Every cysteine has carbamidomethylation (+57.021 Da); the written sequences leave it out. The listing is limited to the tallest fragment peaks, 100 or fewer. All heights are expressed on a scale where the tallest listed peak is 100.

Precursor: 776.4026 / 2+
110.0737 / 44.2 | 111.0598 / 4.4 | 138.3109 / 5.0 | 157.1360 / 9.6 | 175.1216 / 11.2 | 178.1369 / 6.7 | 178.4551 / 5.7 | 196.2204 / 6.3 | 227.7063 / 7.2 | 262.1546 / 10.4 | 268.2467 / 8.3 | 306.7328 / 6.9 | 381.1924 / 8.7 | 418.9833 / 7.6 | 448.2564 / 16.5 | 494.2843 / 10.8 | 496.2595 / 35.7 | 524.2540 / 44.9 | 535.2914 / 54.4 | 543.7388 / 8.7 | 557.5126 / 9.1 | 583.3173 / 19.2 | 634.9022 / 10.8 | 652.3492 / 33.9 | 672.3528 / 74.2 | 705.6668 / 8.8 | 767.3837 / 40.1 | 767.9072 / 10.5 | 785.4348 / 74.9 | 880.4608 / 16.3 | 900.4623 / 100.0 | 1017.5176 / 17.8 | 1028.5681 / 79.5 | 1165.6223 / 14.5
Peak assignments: y1 (175.12), y2 (262.15), y4 (448.26), y5 (535.29), y6 (672.35), y7 (785.43), y8 (900.46), y9 (1028.57), y10 (1165.62), y10^2 (583.32), b5 (524.25), b6 (652.35), b7 (767.38), b8 (880.46), b9 (1017.52), a2 (157.14), a5 (496.26), int DHK (381.19), H immonium (110.07)
Top candidate: LASDHKDIHSSVSR (almost certain)
Chemical formula: C64H106N22O23 | Share of listed intensity explained: 86% | Measured neutral mass: 1550.791 Da | Order not shown by the fragments: L1-D4, S11-V12

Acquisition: In terms of species, the sample is from Homo sapiens. Digestion of the proteins employed trypsin. These are HCD spectra.